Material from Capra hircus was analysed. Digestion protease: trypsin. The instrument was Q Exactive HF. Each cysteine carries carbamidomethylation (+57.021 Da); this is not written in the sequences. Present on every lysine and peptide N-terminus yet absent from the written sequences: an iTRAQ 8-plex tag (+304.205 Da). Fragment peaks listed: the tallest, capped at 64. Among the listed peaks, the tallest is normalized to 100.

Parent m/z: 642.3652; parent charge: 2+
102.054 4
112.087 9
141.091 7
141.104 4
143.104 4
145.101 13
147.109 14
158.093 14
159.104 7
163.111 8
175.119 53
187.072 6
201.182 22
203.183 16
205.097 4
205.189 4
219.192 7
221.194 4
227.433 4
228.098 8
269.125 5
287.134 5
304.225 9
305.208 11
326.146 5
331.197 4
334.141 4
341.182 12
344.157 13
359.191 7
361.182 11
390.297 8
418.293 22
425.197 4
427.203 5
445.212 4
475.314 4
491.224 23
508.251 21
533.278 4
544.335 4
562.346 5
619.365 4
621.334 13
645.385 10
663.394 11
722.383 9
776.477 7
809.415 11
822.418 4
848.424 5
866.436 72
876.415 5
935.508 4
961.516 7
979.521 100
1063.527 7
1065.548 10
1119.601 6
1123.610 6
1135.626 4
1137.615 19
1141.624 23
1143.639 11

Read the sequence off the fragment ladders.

From precursor m/z 642.3652 and charge 2+, the neutral mass comes to 1282.716 Da.

Stepping through the y ions from the C-terminus, beginning from water plus a proton (19.018):
y1 175.119: +156.101 = R
y 361.182: +186.063 = perhaps W, or A + D, or E + G (order unknown)
y 508.251: +147.069 = F
y 621.334: +113.083 = L/I
y 722.383: +101.049 = T
y 809.415: +87.032 = S
y 866.436: +57.021 = G
Going from the last y ion to the whole peptide (MH+): 417.29 = L/I with the terminal +304.21

Reading from the N-terminal end, the b series starts at a proton (1.007):
b1 418.293: +417.286 = L/I with the terminal +304.21
b2 475.314: +57.021 = G
b3 562.346: +87.032 = S
b4 663.394: +101.048 = T
b5 776.477: +113.083 = L/I

Reading, N- to C-terminus: LGSTLF<186.063>R (unresolved stretches are given as masses). I and L are not distinguished.

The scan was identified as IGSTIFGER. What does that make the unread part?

The gap of 186.063 is GE, calculated 186.064.
The peptide's calculated mass is 1282.719 Da.

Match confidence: 99%
Interpreted peaks: 102.054: immonium E, 112.087: immonium R-NH3, 158.093: y1-NH3, 175.119: y1, 187.072: internal GE, 205.097: internal FG, 287.134: y2-NH3, 334.141: internal FGE, 344.157: y3-NH3, 359.191: internal GSTI, 361.182: y3, 390.297: a1, 418.293: b1, 475.314: b2, 491.224: y4-NH3, 508.251: y4, 544.335: b3-H2O, 562.346: b3, 621.334: y5, 645.385: b4-H2O, 663.394: b4, 722.383: y6, 776.477: b5, 809.415: y7, 848.424: y8-H2O, 866.436: y8